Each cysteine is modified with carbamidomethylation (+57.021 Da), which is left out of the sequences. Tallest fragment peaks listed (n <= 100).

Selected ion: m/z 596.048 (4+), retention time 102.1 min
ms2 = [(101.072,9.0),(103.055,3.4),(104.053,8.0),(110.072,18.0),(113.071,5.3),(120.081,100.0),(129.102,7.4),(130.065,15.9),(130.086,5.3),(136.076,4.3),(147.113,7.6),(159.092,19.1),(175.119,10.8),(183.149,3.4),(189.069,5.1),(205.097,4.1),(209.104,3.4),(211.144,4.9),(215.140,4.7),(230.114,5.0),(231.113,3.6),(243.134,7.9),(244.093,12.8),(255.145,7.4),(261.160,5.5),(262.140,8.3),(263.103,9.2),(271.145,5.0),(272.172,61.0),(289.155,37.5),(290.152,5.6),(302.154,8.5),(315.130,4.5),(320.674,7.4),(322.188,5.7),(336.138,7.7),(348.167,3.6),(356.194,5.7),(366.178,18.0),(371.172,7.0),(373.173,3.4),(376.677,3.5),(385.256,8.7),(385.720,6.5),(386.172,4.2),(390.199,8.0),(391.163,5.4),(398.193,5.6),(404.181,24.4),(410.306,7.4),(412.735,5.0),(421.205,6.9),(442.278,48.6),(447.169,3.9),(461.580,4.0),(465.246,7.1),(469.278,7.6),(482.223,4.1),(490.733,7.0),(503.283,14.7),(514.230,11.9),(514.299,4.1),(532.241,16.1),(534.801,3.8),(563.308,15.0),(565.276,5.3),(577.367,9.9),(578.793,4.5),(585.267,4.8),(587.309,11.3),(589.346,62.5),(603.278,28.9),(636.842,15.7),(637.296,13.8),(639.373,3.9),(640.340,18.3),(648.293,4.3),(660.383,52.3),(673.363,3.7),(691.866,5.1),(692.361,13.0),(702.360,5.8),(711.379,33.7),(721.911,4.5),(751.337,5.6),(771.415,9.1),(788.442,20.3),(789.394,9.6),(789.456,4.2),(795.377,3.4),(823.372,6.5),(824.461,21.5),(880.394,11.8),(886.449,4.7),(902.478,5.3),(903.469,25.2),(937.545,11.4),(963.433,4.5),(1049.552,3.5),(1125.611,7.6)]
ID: LN[Deamidated]HVGDWGTQFGMLIAHLQDK - 99%
Mods: deamidation on N2
Molecular formula: C107H161N29O31S
Calculated mass: 2380.1634 Da
Protein's organism: Homo sapiens
Stretches of unproven order: L1-H3, G5-D6, T9-Q10
Annotated peaks: imm. F 120.081, y6 711.379, y7 824.461, imm. W 159.092, y5 640.340, b3 366.178, imm. H 110.072, y11^2 636.842, y10^2 563.308, y4 503.283, b6 637.296, y12-NH3^2 692.361, b8 880.394, y8 937.545, imm. Q 101.072, internal GML 302.154, y2 262.140, imm. M 104.053, y3 390.199, internal FGM 336.138, y1 147.113, y10 1125.611, y8^2 469.278, y1-H2O 129.102, y5^2 320.674, b4 465.246, b7 823.372, internal IAH 322.188, y6^2 356.194, y1-NH3 130.086, y12-H2O^2 691.866, y7^2 412.735, b9-H2O 963.433, b12-H2O^2 648.293, b9-H2O^2 482.223, y9^2 534.801, b3-H2O 348.167, a7 795.377, y3-NH3 373.173

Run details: The sample is from Homo sapiens. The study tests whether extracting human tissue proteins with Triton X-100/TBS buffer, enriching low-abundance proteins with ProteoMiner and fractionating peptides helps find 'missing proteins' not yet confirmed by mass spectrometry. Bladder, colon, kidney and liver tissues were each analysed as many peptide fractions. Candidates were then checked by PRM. Sample conditions: material: bladder tissue; method: LC-MS/MS, Q Exactive HF. Proteins were subjected to digestion with trypsin. Fragmentation mode: HCD.